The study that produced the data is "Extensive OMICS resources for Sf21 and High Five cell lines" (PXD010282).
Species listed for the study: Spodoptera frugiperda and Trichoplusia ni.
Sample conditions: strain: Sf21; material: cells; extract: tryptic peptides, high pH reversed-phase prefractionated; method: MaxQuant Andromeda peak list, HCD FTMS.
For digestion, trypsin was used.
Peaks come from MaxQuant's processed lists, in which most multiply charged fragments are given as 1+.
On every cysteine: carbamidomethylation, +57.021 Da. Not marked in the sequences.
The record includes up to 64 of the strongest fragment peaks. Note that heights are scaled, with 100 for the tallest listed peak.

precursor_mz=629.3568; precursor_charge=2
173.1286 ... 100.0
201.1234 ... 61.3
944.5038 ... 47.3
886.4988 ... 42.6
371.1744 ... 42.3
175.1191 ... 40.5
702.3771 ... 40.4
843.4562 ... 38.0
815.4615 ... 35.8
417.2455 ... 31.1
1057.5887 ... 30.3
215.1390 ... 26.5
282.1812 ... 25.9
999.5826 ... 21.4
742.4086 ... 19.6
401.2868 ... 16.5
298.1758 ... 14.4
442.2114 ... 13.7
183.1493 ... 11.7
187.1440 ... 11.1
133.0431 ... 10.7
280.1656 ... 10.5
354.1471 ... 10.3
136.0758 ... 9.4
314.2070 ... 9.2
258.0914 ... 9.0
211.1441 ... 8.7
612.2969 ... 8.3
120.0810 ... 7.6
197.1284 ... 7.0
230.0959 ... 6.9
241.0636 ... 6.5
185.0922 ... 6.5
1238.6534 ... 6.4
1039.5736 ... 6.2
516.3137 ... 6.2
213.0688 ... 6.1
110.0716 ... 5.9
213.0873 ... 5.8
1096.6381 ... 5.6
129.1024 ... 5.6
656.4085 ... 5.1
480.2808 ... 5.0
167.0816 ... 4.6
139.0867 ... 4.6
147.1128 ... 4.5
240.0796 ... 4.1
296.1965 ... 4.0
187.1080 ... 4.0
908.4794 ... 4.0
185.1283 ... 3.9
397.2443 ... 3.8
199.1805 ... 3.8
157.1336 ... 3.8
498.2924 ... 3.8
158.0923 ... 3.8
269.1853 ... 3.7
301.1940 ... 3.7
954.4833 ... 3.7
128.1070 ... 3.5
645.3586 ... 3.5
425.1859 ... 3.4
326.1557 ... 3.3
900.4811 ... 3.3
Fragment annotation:
| m/z | ion |
|---|---|
| 173.1286 | a2 |
| 201.1234 | b2 |
| 944.5038 | y8 |
| 175.1191 | y1 |
| 843.4562 | y7 |
| 417.2455 | y3 |
| 1057.5887 | y9 |
| 215.1390 | internal LT |
| 742.4086 | y6 |
| 183.1493 | internal LP-CO |
| 187.1440 | internal LT-CO |
| 314.2070 | b3 |
| 211.1441 | internal LP |
| 612.2969 | y5-NH3 |
| 197.1284 | internal LT-H2O |
| 185.0922 | internal PD-CO |
| 1039.5736 | y9-H2O |
| 213.0873 | internal PD |
| 296.1965 | b3-H2O |
| 397.2443 | b4-H2O |
| 498.2924 | b5-H2O |
| 158.0923 | y1-NH3 |
Best candidate: SILTTLPDLER, 0.95
PTMs: none | Chemical formula: C55H96N14O19 | Precursor error: +1.1 ppm | Intensity explained: 53% | Backbone bonds with an ion: 6 of 10